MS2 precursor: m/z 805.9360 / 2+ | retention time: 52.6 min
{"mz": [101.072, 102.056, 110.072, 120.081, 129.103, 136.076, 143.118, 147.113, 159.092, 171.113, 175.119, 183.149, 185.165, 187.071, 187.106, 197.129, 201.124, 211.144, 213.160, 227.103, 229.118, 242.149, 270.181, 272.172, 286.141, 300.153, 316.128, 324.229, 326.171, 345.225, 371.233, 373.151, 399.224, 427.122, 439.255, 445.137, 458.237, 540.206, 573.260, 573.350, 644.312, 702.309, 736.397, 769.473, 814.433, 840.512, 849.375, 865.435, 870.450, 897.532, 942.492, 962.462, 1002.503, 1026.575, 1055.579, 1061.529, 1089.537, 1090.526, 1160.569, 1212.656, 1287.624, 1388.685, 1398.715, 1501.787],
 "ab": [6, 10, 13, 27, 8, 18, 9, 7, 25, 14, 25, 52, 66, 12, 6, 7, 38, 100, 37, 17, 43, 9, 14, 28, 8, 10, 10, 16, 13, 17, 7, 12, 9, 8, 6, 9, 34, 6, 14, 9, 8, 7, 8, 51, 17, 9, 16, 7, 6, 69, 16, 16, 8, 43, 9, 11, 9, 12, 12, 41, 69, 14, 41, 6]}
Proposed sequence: VIGEWEGAPVWLVR, probability 90%
Modifications: none
Monoisotopic mass: 1609.8617 Da
Share of listed intensity explained: 37%
Bonds covered: 9 of 13
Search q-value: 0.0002
Neutral mass: 1609.857 Da
What each peak is:
* 175.119 = y1 +R
* 573.350 = y4 +WLV
* 769.473 = y6 +PV
* 840.512 = y7 +A
* 897.532 = y8 +G
* 1026.575 = y9 +E
* 1212.656 = y10 +W
* 1398.715 = y12 +GE
* 213.160 = b2 +VI
* 270.181 = b3 +G
* 399.224 = b4 +E
* 185.165 = a2
* 300.153 = internal IGE
* 373.151 = internal GEW
* 102.056 = Imm-E
* 159.092 = Imm-W

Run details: Proteins were digested with trypsin. Instrument used: Q Exactive.